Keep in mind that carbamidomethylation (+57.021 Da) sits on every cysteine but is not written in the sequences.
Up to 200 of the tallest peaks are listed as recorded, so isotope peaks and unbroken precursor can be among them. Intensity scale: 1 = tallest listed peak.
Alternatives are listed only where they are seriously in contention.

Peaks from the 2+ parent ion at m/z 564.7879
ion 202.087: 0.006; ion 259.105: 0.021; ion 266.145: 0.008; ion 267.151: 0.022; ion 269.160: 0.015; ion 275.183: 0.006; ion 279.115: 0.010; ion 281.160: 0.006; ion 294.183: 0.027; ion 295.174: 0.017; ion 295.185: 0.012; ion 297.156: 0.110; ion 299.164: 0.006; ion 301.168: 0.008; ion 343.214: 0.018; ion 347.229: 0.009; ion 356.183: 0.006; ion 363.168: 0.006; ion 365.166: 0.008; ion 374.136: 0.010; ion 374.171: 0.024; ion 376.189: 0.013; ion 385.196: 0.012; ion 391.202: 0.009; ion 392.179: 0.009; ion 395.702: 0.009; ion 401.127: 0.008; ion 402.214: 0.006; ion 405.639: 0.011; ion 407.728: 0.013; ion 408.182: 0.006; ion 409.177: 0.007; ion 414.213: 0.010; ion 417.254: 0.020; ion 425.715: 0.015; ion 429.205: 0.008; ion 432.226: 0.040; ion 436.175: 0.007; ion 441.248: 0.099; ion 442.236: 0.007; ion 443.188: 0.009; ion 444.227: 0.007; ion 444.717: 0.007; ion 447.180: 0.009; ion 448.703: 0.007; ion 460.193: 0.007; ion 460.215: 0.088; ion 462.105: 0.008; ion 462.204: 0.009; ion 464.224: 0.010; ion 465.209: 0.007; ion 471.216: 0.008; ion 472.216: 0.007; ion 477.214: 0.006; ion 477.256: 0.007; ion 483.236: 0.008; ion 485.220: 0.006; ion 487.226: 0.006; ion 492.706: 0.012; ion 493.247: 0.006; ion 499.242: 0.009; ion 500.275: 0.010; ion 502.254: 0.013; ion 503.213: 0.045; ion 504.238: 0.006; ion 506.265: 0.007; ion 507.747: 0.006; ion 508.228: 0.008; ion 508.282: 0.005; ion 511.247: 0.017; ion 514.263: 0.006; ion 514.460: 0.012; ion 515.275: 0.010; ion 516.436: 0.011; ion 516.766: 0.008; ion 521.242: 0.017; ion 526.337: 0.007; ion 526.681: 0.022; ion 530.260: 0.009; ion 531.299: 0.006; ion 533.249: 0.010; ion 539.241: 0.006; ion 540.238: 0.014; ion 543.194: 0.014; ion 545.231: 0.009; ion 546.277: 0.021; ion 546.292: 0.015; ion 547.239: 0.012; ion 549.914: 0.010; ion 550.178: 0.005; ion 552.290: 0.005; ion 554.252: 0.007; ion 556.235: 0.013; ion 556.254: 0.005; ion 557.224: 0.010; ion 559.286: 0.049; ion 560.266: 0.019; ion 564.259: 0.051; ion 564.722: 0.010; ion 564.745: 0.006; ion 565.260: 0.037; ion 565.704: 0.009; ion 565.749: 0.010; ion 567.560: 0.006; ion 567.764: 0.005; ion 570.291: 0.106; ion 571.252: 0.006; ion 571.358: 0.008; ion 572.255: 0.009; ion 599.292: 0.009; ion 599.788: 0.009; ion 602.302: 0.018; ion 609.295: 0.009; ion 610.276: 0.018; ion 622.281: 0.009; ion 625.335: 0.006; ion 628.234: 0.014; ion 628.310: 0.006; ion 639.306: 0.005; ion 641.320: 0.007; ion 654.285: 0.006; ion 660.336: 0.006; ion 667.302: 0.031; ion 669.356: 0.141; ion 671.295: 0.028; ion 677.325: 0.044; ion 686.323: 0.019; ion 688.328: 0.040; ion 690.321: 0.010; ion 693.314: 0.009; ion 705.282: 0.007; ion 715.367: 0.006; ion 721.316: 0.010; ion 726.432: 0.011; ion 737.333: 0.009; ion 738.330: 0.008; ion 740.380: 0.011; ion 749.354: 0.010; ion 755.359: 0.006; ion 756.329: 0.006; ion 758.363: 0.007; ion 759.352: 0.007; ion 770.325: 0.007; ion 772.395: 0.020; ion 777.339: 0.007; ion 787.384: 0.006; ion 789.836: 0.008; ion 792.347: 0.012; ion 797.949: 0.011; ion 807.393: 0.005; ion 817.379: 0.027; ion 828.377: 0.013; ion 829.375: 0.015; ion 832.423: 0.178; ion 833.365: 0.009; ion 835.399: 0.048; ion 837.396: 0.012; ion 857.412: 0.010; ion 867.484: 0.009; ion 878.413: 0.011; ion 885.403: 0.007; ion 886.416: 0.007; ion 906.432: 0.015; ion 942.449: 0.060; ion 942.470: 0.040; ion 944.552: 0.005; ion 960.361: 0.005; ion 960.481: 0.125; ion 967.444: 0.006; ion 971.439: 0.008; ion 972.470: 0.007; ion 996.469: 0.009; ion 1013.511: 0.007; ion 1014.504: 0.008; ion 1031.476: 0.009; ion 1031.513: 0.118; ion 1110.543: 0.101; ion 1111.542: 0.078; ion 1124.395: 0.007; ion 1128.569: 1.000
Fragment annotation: 294.183 -> y2 | 441.248 -> y3 | 570.291 -> y4 | 669.356 -> y5 | 832.423 -> y6 | 960.481 -> y7 | 1031.513 -> y8 | 297.156 -> b3 | 460.215 -> b4 | 559.286 -> b5 | 688.328 -> b6 | 835.399 -> b7 | 942.470 -> y7-H2O | 1013.511 -> y8-H2O | 1014.504 -> y8-NH3 | 507.747 -> y8-NH3^2 | 443.188 -> b4-NH3 | 671.295 -> b6-NH3 | 817.379 -> b7-H2O | 269.160 -> a3 | 432.226 -> a4 | 660.336 -> a6 | 1128.569 -> p | 363.168 -> internal AQY | 374.171 -> internal YVE-H2O | 376.189 -> internal VEF | 392.179 -> internal YVE | 295.185 -> y2 isotope
Rank 1: PAQYVEFFK
Confidence: 99%
Modifications: none; Chemical formula: C56H77N11O14; Monoisotopic mass: 1127.5651 Da; Error: -3.5 ppm; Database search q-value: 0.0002; Species: Akkermansia muciniphila; Observed mass: 1127.561 Da; Termini: one end was not made by the enzyme; Residues the ladder does not order: F8-K9

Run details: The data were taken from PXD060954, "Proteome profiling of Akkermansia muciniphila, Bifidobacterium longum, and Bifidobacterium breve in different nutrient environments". The analysed material came from Akkermansia muciniphila ATCC BAA-835. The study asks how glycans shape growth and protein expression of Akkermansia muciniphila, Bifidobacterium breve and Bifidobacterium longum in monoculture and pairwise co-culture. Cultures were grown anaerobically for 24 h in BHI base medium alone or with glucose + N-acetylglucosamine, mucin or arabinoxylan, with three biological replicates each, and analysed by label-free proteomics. Conditions of this sample: strain: ATCC BAA-835; treatment: monoculture; medium: BHI base medium; material: cell pellet; time: 24 h. The protein sample was treated with trypsin for digestion. Instrument for these spectra: timsTOF Pro.